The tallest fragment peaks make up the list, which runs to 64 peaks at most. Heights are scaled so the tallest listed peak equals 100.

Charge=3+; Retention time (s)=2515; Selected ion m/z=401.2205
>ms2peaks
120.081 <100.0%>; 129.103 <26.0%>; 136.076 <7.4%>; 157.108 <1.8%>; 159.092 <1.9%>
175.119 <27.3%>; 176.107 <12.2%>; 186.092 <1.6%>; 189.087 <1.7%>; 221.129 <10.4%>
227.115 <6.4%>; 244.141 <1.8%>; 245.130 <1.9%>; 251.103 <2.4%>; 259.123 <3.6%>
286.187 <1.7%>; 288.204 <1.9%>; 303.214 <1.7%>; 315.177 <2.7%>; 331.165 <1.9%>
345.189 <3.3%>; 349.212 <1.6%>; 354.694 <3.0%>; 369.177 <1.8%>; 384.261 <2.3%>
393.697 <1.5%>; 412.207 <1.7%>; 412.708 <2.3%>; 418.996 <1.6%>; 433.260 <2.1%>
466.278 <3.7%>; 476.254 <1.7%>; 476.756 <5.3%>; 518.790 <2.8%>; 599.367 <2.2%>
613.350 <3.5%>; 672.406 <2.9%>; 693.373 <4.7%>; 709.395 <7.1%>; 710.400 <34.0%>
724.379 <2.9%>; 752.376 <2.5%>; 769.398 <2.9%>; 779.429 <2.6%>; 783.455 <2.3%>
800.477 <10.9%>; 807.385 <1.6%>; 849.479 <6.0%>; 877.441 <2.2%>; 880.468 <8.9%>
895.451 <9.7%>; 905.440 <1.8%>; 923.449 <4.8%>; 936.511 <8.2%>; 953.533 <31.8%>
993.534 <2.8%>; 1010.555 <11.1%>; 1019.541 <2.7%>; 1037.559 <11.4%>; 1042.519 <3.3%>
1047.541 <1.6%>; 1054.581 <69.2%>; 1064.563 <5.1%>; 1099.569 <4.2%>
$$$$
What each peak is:
175.119 y1+
303.214 y2+
466.278 y3+
613.350 y4+
710.400 y5+
953.533 y7+
1054.581 y8+
157.108 y1-H2O+
286.187 y2-NH3+
693.373 y5-NH3+
849.479 y6-NH3+
936.511 y7-NH3+
1037.559 y8-NH3+
518.790 y8-H2O++
221.129 a2+
189.087 int TS
244.141 int SR
245.130 int PF
345.189 int TSR
120.081 imm F
136.076 imm Y
Best candidate: FTSRPFYKR - 99%
Error: -0.6 ppm
Intensity explained: 65%
Protein: Alpha-mannosidase 2 (MAN2A1, Q16706)
Location: 508-516
Protein's organism: Homo sapiens
Neutral mass: 1200.640 Da
Order taken from the database: S3-R4

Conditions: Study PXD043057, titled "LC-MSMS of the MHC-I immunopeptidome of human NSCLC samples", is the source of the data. Organism of origin: Homo sapiens. Experimental condition: material: lung tumor tissue; clinical group: non-small cell lung carcinoma; extract: MHC class I immunoprecipitation (W6/32), eluted peptides. Undigested sample; no protease applied. Analysis was carried out on orbitrap.